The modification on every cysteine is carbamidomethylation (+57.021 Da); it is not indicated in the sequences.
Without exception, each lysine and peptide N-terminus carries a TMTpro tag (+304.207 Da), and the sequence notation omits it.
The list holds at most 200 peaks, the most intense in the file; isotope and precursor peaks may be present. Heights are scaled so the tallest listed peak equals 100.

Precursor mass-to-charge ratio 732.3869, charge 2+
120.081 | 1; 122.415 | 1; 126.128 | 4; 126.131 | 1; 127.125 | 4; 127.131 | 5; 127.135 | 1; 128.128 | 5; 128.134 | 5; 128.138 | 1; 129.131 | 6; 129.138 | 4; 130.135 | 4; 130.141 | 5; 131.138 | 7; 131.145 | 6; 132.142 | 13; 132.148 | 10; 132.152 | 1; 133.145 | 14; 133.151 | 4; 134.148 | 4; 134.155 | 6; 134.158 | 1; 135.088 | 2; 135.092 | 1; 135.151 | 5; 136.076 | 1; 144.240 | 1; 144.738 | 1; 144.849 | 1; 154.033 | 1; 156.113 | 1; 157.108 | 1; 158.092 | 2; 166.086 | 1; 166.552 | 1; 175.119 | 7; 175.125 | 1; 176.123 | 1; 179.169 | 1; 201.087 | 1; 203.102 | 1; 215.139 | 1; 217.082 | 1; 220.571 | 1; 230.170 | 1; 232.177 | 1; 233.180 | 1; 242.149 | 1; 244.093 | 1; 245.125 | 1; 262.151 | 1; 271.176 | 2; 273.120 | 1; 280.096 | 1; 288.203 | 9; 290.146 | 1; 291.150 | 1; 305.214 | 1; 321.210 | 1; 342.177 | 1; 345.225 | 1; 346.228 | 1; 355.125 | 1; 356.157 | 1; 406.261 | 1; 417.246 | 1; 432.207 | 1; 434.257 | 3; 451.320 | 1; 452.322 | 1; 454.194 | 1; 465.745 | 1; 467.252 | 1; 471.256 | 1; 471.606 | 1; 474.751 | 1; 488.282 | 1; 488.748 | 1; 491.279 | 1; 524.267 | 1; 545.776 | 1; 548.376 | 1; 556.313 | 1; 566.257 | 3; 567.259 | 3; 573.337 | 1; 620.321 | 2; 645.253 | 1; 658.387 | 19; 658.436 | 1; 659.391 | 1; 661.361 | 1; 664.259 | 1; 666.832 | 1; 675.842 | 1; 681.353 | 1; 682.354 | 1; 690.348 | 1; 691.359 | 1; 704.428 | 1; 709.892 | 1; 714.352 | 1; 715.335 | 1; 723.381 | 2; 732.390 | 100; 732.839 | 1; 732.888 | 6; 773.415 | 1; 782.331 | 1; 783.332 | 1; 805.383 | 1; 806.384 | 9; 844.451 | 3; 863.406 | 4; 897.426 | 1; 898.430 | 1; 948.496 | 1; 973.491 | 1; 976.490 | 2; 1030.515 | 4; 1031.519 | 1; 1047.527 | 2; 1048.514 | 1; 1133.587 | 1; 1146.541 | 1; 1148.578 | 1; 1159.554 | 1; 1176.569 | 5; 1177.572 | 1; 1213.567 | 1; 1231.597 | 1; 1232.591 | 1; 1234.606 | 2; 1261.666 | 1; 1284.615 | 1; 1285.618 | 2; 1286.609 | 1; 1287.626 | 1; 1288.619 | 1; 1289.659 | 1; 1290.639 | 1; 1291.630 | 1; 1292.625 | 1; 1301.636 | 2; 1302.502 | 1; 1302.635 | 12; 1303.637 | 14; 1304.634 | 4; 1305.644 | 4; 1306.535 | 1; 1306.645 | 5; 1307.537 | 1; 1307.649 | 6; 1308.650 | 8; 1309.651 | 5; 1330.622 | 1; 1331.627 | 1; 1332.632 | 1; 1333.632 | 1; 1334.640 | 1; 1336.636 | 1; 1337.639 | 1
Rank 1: EGEADGIAELR
Chance of being right: 0.99
Modified residues: only the fixed ones | Chemical formula: C55[13C]7H103N15[15N]2O23 | Monoisotopic mass: 1462.7588 Da | Mass error: +0.3 ppm | Cleavages seen: 10 of 10 | Taxon: Mus musculus | Order not shown by the fragments: none
Identified fragments: 175.119 y_1, 288.203 y_2, 417.246 y_3, 488.282 y_4, 658.387 y_6, 773.415 y_7, 844.451 y_8, 973.491 y_9, 1030.515 y_10, 434.257 b_1, 491.279 b_2, 620.321 b_3, 691.359 b_4, 806.384 b_5, 863.406 b_6, 976.490 b_7, 1047.527 b_8, 1176.569 b_9, 1289.659 b_10, 157.108 y_1-H2O, 158.092 y_1-NH3, 271.176 y_2-NH3, 471.256 y_4-NH3, 406.261 a_1, 948.496 a_7, 1148.578 a_9, 1261.666 a_10, 723.381 prec-H2O^2, 732.390 prec^2, 201.087 internal-EA, 242.149 internal-GIA, 244.093 internal-ADG, 305.214 cleaved tag, 126.128 tag reporter, 126.131 tag reporter, 127.125 tag reporter, 127.131 tag reporter, 127.135 tag reporter, 128.128 tag reporter, 128.134 tag reporter, 128.138 tag reporter, 129.131 tag reporter, 129.138 tag reporter, 130.135 tag reporter, 130.141 tag reporter, 131.138 tag reporter, 131.145 tag reporter, 132.142 tag reporter, 132.148 tag reporter, 132.152 tag reporter, 133.145 tag reporter, 133.151 tag reporter, 134.148 tag reporter, 134.155 tag reporter, 134.158 tag reporter, 135.151 tag reporter, 176.123 y_1 M+1, 659.391 y_6 M+1, 732.888 prec^2 M+1, 1031.519 y_10 M+1, 1177.572 b_9 M+1

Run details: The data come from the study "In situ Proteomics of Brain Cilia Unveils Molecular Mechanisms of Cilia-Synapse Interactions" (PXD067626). In terms of species, the sample is from Mus musculus. Sample details: extract: streptavidin-enriched biotinylated proteins; fraction: fraction 1. Enzyme used for proteolysis: trypsin. MS2 fragmentation method: HCD.